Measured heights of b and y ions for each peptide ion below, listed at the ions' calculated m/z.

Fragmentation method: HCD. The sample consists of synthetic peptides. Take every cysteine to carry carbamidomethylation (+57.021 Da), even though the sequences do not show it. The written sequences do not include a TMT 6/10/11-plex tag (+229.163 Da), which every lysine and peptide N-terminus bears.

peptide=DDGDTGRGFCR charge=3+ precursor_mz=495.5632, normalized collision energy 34
175.119 = 4 [y1]
335.150 = 2 [y2]
345.197 = 2 [b1]
376.685 = 1 [y6++]
427.208 = 100 [y7++]
460.224 = 7 [b2]
473.725 = 3 [b7++]
482.218 = 1 [y3]
513.233 = 11 [y9++]
517.246 = 2 [b3]
539.240 = 5 [y4]
570.746 = 3 [y10++]
575.770 = 2 [b9++]
632.273 = 20 [b4]
655.785 = 2 [b10++]

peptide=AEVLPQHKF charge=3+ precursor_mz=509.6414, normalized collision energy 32
301.207 = 2 [b1]
330.705 = 18 [y3++]
394.734 = 1 [y4++]
430.250 = 21 [b2]
443.261 = 25 [y5++]
499.803 = 2 [y6++]
502.790 = 6 [b7++]
523.344 = 45 [y2]
529.318 = 73 [b3]
642.402 = 100 [b4]
660.403 = 47 [y3]
739.455 = 2 [b5]
788.462 = 9 [y4]
867.514 = 25 [b6]
885.514 = 17 [y5]

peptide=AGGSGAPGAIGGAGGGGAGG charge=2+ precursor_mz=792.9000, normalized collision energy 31
133.061 = 4 [y2]
204.098 = 5 [y3]
261.119 = 4 [y4]
301.207 = 4 [b1]
318.141 = 5 [y5]
358.229 = 1 [b2]
375.162 = 6 [y6]
415.250 = 2 [b3]
432.184 = 13 [y7]
502.282 = 4 [b4]
503.221 = 4 [y8]
559.304 = 14 [b5]
560.242 = 4 [y9]
617.264 = 15 [y10]
630.341 = 100 [b6]
727.394 = 2 [b7]
730.348 = 4 [y11]
784.415 = 16 [b8]
855.452 = 52 [b9]
955.459 = 14 [y14]
968.536 = 41 [b10]
1025.558 = 11 [b11]
1082.579 = 10 [b12]
1153.616 = 13 [b13]
1210.638 = 5 [b14]
1267.659 = 4 [b15]
1324.681 = 2 [b16]

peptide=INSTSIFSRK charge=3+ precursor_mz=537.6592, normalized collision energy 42
343.254 = 28 [b1]
376.276 = 100 [y1]
457.297 = 30 [b2]
534.324 = 12 [y7++]
544.329 = 15 [b3]
618.351 = 11 [b9++]
619.409 = 9 [y3]
634.862 = 45 [y9++]
645.377 = 39 [b4]
732.409 = 69 [b5]
845.493 = 17 [b6]
966.593 = 9 [y6]

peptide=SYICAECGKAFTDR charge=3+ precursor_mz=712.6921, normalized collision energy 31
175.119 = 75 [y1]
317.202 = 12 [b1]
480.266 = 13 [b2]
483.782 = 4 [y6++]
512.293 = 3 [y7++]
592.308 = 29 [y8++]
593.350 = 14 [b3]
609.299 = 4 [y5]
656.829 = 5 [y9++]
692.348 = 7 [y10++]
753.380 = 9 [b4]
764.389 = 15 [b9++]
772.363 = 10 [y11++]
799.907 = 16 [b10++]
824.417 = 9 [b5]
828.905 = 14 [y12++]
873.441 = 10 [b11++]
910.437 = 18 [y13++]
923.965 = 3 [b12++]
953.460 = 18 [b6]
981.479 = 100 [b13++]

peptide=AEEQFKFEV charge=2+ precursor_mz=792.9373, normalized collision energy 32
301.207 = 25 [b1]
430.250 = 23 [b2]
559.292 = 22 [b3]
596.342 = 52 [b6++]
669.877 = 38 [b7++]
687.351 = 16 [b4]
734.398 = 100 [b8++]
751.455 = 16 [y4]
834.419 = 16 [b5]
898.524 = 12 [y5]
1026.582 = 15 [y6]
1155.625 = 17 [y7]
1284.667 = 15 [y8]

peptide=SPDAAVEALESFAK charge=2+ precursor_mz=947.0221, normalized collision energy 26
317.202 = 67 [b1]
376.276 = 41 [y1]
447.313 = 22 [y2]
529.282 = 100 [b3]
594.381 = 13 [y3]
600.319 = 16 [b4]
671.356 = 20 [b5]
681.413 = 33 [y4]
770.425 = 21 [b6]
788.925 = 26 [y13++]
810.456 = 20 [y5]
899.467 = 22 [b7]
923.540 = 14 [y6]
970.504 = 10 [b8]
994.577 = 23 [y7]
1083.588 = 9 [b9]
1123.620 = 14 [y8]
1212.631 = 16 [b10]
1222.688 = 7 [y9]
1293.725 = 6 [y10]
1364.762 = 27 [y11]
1517.769 = 4 [b13]
1576.842 = 9 [y13]

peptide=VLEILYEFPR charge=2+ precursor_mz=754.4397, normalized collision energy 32
175.119 = 23 [y1]
272.172 = 34 [y2]
329.239 = 99 [b1]
419.240 = 93 [y3]
442.323 = 44 [b2]
548.283 = 8 [y4]
571.365 = 71 [b3]
684.449 = 63 [b4]
711.346 = 26 [y5]
797.533 = 80 [b5]
824.430 = 28 [y6]
937.514 = 39 [y7]
960.597 = 36 [b6]
1066.557 = 44 [y8]
1089.639 = 93 [b7]
1179.641 = 100 [y9]
1236.708 = 28 [b8]

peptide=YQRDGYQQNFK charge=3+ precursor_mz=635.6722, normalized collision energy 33
376.276 = 67 [y1]
396.714 = 100 [b4++]
523.344 = 67 [y2]
570.785 = 33 [b7++]
634.815 = 67 [b8++]
637.387 = 100 [y3]
691.836 = 67 [b9++]

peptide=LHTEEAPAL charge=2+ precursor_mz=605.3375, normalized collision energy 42
132.102 = 8 [y1]
203.139 = 26 [y2]
300.192 = 68 [y3]
343.254 = 81 [b1]
355.705 = 56 [b4++]
371.229 = 4 [y4]
420.227 = 66 [b5++]
455.745 = 25 [b6++]
480.313 = 100 [b2]
504.272 = 2 [b7++]
581.361 = 31 [b3]
710.403 = 55 [b4]
839.446 = 71 [b5]
910.483 = 21 [b6]

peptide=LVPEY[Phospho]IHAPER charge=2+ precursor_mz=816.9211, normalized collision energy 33
175.119 = 20 [y1]
343.254 = 65 [b1]
401.214 = 33 [y3]
442.323 = 100 [b2]
472.251 = 14 [y4]
581.299 = 7 [b7++]
596.263 = 5 [y9++]
609.310 = 7 [y5]
616.818 = 7 [b8++]
645.798 = 2 [y10++]
668.418 = 4 [b4]
722.394 = 3 [y6]
729.865 = 2 [b10++]
911.448 = 3 [b5]
965.424 = 6 [y7]
1024.532 = 5 [b6]
1161.591 = 8 [b7]
1191.519 = 76 [y9]
1232.628 = 9 [b8]
1290.588 = 22 [y10]
1458.723 = 5 [b10]

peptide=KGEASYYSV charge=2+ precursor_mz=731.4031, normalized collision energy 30
118.086 = 2 [y1]
205.118 = 14 [y2]
368.182 = 5 [y3]
422.768 = 9 [b4++]
466.284 = 41 [b5++]
547.816 = 95 [b6++]
587.428 = 4 [b1]
629.348 = 100 [b7++]
644.450 = 1 [b2]
672.864 = 63 [b8++]
773.492 = 4 [b3]
844.529 = 5 [b4]
931.561 = 8 [b5]
1094.625 = 10 [b6]
1257.688 = 3 [b7]

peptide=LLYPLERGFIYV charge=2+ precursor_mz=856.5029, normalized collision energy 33
281.150 = 28 [y2]
343.254 = 99 [b1]
456.338 = 100 [b2]
557.845 = 26 [b7++]
619.402 = 89 [b3]
659.890 = 18 [b9++]
716.432 = 42 [b10++]
754.425 = 23 [y6]
797.963 = 52 [b11++]
829.539 = 10 [b5]
958.581 = 17 [b6]
1093.604 = 85 [y9]
1256.667 = 50 [y10]
1369.751 = 53 [y11]

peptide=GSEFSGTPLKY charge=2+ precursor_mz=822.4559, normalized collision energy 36
287.192 = 23 [b1]
374.224 = 25 [b2]
503.266 = 72 [b3]
539.339 = 49 [y2]
650.335 = 32 [b4]
652.423 = 6 [y3]
731.919 = 41 [b10++]
737.367 = 28 [b5]
749.476 = 100 [y4]
794.388 = 32 [b6]
850.524 = 7 [y5]
895.436 = 59 [b7]
907.545 = 15 [y6]
992.489 = 2 [b8]
994.577 = 15 [y7]
1105.573 = 15 [b9]
1141.646 = 11 [y8]
1270.688 = 3 [y9]
1357.720 = 3 [y10]